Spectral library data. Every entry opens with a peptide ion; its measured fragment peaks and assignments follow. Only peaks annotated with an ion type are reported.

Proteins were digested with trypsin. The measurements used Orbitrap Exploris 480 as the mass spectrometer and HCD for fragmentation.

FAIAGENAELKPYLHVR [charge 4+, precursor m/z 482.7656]
101.071,31 AG-CO internal
102.055,82 imm(E)
110.071,91 imm(H)
120.081,999 imm(F)
129.066,56 AG internal
136.076,144 imm(Y)
157.134,344 AI-CO internal
159.077,43 GE-CO internal
175.119,71 y1
185.128,168 AI internal
186.087,31 NA internal
187.071,54 GE internal
191.118,473 a2
206.127,29 y3++
219.113,381 b2
242.186,43 LK internal
274.187,24 y2
315.130,28 ENA internal
332.196,73 b3
372.149,32 AGEN internal
392.728,56 y6++
411.244,59 y3
448.257,42 y7-NH3++
456.775,30 y7++
524.324,36 y4
577.837,27 y9++
613.359,49 y10++
670.379,78 y11++
687.392,24 y5
734.902,27 y12++
735.402,28 y12++ 13C
763.408,186 y13++
784.446,414 y6
798.928,196 y14++
912.539,68 y7
1025.629,47 y8
Posterior probability: 0.99

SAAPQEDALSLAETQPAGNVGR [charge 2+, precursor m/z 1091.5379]
159.076,67 b2
175.119,69 y1
226.118,219 PQ internal
230.113,35 b3
232.140,163 y2
327.166,35 b4
331.210,62 y3
355.161,246 PQE internal
470.187,284 PQED internal
502.273,92 y5
541.224,194 PQEDA internal
573.309,39 y6
584.270,63 b6
654.310,183 PQEDAL internal
670.363,999 y7
681.282,57 b7-H2O
699.291,41 b7
752.317,107 b8-H2O
770.332,147 b8
798.421,210 y8
865.400,92 b9-H2O
883.415,150 b9
899.469,321 y9
967.975,43 y19-H2O++
968.481,70 y19-NH3++
970.442,68 b10
976.987,296 y19++
1028.513,435 y10
1065.514,96 b11-H2O
1083.530,76 b11
1099.549,637 y11
1136.566,36 b12-H2O
1154.570,57 b12
1212.634,288 y12
1265.599,47 b13-H2O
1281.659,32 y13-H2O
1282.644,32 y13-NH3
1283.618,101 b13
1299.665,719 y13
1412.752,225 y14
1483.788,127 y15
1494.705,40 b15-H2O
1598.819,148 y16
Posterior probability: 0.99

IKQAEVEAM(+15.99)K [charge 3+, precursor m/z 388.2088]
101.071,378 imm(Q)
102.055,519 imm(E)
129.102,999 y1-H2O
130.086,230 y1-NH3
147.113,426 y1
242.187,86 b2
285.665,105 b5++
294.148,143 y2
301.185,121 y3-CH4SO
328.198,108 KQA internal
365.187,352 y3
370.246,73 b3
430.230,140 y4-CH4SO
441.285,93 b4
457.238,187 KQAE internal
476.216,256 y4-H2O
494.226,612 y4
516.762,68 y9-NH3++
525.269,122 y9++
570.324,249 b5
593.298,266 y5
Posterior probability: 0.99

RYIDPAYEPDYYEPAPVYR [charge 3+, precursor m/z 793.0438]
102.055,101 imm(E)
136.075,758 imm(Y)
141.102,44 PA-CO internal
169.097,72 PA internal
175.119,95 y1
213.086,205 DP internal
267.655,55 y4++
293.113,92 YE internal
351.697,73 y6++
376.149,132 PDY internal
534.302,152 y4
539.209,39 PDYY internal
548.281,287 b4
605.341,44 y5
668.254,92 PDYYE internal
702.392,999 y6
716.370,284 b6
831.433,263 y7
879.434,249 b7
980.480,73 a8
994.497,229 y8
1008.476,546 b8
1157.563,84 y9
1220.556,200 b10
1369.645,143 y11
1383.618,104 b11
Posterior probability: 0.99

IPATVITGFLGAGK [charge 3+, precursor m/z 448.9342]
120.081,999 imm(F)
129.102,145 y1-H2O
130.087,62 y1-NH3
131.082,64 TG-CO internal
141.065,47 TG-H2O internal
147.112,95 y1
159.076,299 TG internal
186.124,61 y2-H2O
201.123,99 TV internal
204.134,155 y2
211.144,69 b2
252.135,88 PAT-H2O internal
270.145,179 PAT internal
275.171,100 y3
332.193,601 y4
365.217,95 b4-H2O
369.213,167 PATV internal
383.229,65 b4
445.275,390 y5
454.303,126 a5
464.285,184 b5-H2O
482.298,476 b5
592.346,152 y6
595.382,132 b6
649.368,355 y7
750.418,304 y8
Posterior probability: 0.99